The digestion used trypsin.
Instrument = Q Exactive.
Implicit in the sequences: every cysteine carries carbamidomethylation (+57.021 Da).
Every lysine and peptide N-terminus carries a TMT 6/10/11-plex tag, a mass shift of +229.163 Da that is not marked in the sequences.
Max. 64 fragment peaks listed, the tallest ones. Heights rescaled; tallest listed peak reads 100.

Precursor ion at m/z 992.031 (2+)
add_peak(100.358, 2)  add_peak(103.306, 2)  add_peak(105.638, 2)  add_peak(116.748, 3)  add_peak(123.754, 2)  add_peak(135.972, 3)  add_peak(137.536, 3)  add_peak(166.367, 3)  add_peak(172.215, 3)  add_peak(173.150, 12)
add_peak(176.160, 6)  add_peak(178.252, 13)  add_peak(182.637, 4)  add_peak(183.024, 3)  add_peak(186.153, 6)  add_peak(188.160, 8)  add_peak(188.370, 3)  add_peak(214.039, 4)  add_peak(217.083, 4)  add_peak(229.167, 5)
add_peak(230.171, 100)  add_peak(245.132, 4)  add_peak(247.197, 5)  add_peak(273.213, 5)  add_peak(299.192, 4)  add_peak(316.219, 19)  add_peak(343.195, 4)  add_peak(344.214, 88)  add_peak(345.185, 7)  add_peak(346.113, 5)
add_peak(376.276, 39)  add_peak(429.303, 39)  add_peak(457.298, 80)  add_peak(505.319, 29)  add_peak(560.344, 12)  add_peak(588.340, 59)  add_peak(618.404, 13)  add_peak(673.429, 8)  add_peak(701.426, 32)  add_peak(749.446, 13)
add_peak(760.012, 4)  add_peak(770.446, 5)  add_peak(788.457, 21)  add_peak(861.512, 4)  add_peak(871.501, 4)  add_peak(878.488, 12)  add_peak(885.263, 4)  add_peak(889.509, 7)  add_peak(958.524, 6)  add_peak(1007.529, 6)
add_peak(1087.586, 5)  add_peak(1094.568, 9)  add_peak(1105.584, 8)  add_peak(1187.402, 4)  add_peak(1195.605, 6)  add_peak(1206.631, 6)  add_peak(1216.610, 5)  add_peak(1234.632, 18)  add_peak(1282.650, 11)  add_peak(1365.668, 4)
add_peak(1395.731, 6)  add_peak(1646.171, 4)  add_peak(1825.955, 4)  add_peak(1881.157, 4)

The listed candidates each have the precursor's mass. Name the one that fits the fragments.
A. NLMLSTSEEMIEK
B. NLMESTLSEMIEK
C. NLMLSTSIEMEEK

Answer: A
Match counts for b and y ions: 19 for A, 12 for B and 13 for C.

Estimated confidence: 99%
Peaks accounted for: int. SE (217.083); intact tag (230.171); int. LM (245.132); a1 (316.219); b1 (344.214); y1 (376.276); a2 (429.303); b2 (457.298); y2 (505.319); a3 (560.344); b3 (588.340); y3 (618.404); a4 (673.429); b4 (701.426); y4 (749.446); b5-18 (770.446); b5 (788.457); a6 (861.512); b6-18 (871.501); y5 (878.488); b6 (889.509); b7-18 (958.524); y6 (1007.529); y7 (1094.568); b8 (1105.584); y8 (1195.605); a9 (1206.631); b9-18 (1216.610); b9 (1234.632); y9 (1282.650); b10 (1365.668); y10 (1395.731)